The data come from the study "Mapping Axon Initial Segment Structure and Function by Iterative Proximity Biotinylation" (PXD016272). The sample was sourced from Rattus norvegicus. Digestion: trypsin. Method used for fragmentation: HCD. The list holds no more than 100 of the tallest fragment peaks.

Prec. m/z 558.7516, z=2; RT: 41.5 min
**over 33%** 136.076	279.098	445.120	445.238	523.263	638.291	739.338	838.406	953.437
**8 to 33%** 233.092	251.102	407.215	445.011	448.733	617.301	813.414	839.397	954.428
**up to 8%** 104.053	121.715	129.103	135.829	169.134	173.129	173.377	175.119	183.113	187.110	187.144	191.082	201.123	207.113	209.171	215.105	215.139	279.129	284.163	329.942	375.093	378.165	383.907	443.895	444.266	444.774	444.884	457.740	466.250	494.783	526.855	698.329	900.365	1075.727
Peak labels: [(739.338, "y6"), (279.098, "b2"), (136.076, "Y immonium"), (838.406, "y7"), (638.291, "y5"), (953.437, "y8"), (523.263, "y4"), (251.102, "a2"), (173.129, "internal VT-CO"), (201.123, "internal VT"), (378.165, "b3"), (175.119, "y1"), (187.110, "internal DV-CO"), (183.113, "internal VT-H2O"), (215.105, "internal DV")]
Proposed peptide: YDVTDGYQR
Assignment confidence: 99%
PTMs: none; Chemical formula: C48H69N13O18; Mass error: +0.3 ppm; Backbone bonds with an ion: 6 of 8; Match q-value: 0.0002; Organism: Rattus norvegicus; Order not fixed by the main ion series: G6-Q8